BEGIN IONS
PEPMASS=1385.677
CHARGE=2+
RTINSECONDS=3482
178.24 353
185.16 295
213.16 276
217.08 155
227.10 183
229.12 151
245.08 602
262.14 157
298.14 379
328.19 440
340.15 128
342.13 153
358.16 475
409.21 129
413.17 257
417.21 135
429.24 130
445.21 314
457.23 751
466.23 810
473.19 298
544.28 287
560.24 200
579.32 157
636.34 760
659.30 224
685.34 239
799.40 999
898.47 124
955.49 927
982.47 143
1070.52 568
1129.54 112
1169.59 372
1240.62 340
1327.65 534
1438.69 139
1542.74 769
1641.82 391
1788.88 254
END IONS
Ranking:
1. VIDEIDPEAFVSQSAVN(+0.98)GVYGIGFDK (prob. 99%)
Mods: deamidation on N17; Matched intensity: 94%; Cleavages seen: 19 of 25; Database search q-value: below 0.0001; Stretches of unproven order: V1-I2, I5-D6, P7-A9, S12-Q13, D25-K26
Interpreted peaks: 799.40 [y7], 955.49 [y9], 466.23 [y4], 1542.74 [y15], 636.34 [y6], 457.23 [b4], 245.08 [int. DE], 1070.52 [y10], 1327.65 [y13], 358.16 [int. IDE], 328.19 [b3], 1641.82 [y16], 298.14 [int. PEA], 1169.59 [y11], 1240.62 [y12], 445.21 [int. PEAF], 473.19 [int. DEID], 185.16 [a2], 544.28 [int. PEAFV], 213.16 [b2], 413.17 [int. DPEA], 1788.88 [y17], 685.34 [b6], 227.10 [int. PE], 262.14 [y2], 579.32 [y5], 217.08 [int. DE-CO], 342.13 [int. DPE], 229.12 [int. ID], 982.47 [b9], 1438.69 [y14-NH3], 429.24 [a4], 409.21 [y3], 340.15 [int. IDE-H2O], 898.47 [y8], 1129.54 [b10]

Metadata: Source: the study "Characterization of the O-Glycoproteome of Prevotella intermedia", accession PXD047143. Species sampled: Prevotella intermedia ATCC 25611 = DSM 20706. Sample details: strain: ATCC 25611. The protease here was trypsin. Spectra were acquired on Orbitrap Fusion Lumos.